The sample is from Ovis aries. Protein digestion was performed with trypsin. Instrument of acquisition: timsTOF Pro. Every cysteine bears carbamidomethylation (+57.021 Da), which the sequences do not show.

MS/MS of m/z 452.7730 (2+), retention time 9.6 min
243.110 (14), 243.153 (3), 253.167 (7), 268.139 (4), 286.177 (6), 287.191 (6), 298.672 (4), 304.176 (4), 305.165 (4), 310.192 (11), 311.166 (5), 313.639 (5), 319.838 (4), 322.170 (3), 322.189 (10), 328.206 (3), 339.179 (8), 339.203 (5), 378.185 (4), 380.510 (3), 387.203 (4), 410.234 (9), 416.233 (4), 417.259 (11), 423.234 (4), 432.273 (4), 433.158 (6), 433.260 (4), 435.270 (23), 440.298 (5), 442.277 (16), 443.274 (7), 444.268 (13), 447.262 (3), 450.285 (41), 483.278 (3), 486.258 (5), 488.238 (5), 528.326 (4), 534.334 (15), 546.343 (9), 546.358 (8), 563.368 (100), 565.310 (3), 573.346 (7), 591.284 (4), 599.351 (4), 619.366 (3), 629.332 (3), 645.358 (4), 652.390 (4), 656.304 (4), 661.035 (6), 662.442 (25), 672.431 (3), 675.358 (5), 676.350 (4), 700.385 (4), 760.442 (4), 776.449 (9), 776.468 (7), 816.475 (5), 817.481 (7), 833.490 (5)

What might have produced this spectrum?
AGNVIFRK 99%

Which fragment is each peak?
450.285 is y3, 563.368 is y4, 662.442 is y5, 776.468 is y6, 833.490 is y7, 417.259 is y7(2+), 243.110 is b3, 432.273 is y3-H2O, 433.260 is y3-NH3, 546.343 is y4-NH3, 816.475 is y7-NH3, 304.176 is internal-FR

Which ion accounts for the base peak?
The ion y4 accounts for m/z 563.368: the last 4 residues (IFRK), charge 1+.

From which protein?
3-oxoacid CoA-transferase 1 (OXCT1, A0AC11D224), residues 226 to 233 (not unique: other genes encoding it, 1).